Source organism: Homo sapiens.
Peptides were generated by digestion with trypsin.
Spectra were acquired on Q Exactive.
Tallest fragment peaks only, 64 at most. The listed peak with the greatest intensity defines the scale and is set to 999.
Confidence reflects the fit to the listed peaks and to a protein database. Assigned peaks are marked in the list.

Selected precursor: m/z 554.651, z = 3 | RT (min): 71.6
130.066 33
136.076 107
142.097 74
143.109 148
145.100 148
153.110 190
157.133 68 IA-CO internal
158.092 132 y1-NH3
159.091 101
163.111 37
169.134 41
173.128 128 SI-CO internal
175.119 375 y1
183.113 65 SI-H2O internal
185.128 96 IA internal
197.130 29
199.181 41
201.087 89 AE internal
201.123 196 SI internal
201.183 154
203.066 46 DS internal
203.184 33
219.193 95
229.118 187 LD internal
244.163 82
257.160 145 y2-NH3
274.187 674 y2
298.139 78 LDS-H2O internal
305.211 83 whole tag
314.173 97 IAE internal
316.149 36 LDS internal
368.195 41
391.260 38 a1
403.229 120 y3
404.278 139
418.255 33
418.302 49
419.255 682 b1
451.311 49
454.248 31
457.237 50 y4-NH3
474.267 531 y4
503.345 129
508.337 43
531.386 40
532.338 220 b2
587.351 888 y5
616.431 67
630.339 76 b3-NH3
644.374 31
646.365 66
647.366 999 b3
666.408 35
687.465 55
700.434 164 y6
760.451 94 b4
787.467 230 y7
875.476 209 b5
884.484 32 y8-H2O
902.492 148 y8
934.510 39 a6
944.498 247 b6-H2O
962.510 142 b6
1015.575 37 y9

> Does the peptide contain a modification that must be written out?
Yes. On the peptide: an iTRAQ 8-plex tag on the N-terminus.

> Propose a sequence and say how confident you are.
#1 [iTRAQ8plex]-NLDLDSIIAEVR (0.99)

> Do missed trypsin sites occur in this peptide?
The peptide contains none.

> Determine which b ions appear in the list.
b1, b2, b3, b4, b5 and b6.